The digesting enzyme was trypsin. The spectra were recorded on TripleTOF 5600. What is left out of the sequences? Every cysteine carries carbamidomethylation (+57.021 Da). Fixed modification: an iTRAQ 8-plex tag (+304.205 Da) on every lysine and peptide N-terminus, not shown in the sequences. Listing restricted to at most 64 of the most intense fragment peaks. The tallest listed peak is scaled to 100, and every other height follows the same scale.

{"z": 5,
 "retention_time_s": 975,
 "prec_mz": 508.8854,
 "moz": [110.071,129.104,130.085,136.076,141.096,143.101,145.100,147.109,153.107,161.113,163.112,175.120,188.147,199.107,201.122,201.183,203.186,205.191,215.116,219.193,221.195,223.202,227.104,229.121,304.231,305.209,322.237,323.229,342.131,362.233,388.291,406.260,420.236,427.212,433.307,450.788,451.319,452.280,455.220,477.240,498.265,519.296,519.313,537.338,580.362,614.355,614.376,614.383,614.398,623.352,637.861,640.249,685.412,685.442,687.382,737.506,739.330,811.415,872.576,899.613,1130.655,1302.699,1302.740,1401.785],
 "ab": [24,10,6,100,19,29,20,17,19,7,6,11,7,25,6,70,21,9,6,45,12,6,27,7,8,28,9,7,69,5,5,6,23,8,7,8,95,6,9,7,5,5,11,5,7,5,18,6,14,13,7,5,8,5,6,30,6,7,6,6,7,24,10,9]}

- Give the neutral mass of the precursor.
  With 1.00728 as the proton mass, (m/z − 1.00728) × 5 = 2539.391 Da.

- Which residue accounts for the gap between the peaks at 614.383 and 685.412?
  The gap comes to 71.029. The residue that fits is alanine (A), residue mass 71.037.

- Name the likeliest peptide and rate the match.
  KYTEN(deam)GVPEDLAYK (confidence 98%)

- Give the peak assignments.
  451.319 y1, 614.383 y2, 685.412 y3, 737.506 b1, 450.788 b2²⁺, 1130.655 b4, 623.352 b5²⁺, 1302.699 b6, 1401.785 b7, 433.307 y1-H2O, 614.355 b5-H2O²⁺, 872.576 a2, 136.076 imm. Y, 305.209 whole tag

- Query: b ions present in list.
  b1, b2, b4, b5, b6 and b7.

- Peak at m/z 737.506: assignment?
  The peak at m/z 737.506 belongs to b1, i.e. the first residue (K), charge 1+.